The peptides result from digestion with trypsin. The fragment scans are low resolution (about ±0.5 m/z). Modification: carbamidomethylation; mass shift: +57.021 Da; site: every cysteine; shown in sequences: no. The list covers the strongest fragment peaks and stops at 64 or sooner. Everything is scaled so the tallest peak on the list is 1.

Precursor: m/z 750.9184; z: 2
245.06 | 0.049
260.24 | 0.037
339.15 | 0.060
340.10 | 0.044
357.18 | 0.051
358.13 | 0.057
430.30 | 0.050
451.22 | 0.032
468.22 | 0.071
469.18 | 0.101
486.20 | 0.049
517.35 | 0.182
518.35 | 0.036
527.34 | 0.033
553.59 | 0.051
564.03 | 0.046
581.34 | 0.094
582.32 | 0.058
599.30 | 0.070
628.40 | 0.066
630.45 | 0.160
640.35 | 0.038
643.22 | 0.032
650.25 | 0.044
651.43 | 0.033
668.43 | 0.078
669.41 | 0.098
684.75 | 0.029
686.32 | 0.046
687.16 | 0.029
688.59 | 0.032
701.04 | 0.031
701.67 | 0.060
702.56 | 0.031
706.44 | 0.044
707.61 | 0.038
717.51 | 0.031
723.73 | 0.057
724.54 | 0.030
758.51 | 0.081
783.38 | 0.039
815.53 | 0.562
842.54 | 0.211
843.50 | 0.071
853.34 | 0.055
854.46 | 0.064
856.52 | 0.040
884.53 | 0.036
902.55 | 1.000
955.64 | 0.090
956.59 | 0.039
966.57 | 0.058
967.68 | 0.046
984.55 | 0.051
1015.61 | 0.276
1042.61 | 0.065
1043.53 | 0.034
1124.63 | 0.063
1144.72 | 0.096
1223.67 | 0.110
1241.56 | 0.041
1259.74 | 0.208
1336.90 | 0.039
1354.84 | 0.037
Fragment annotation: none made
Possible identities: no reliable match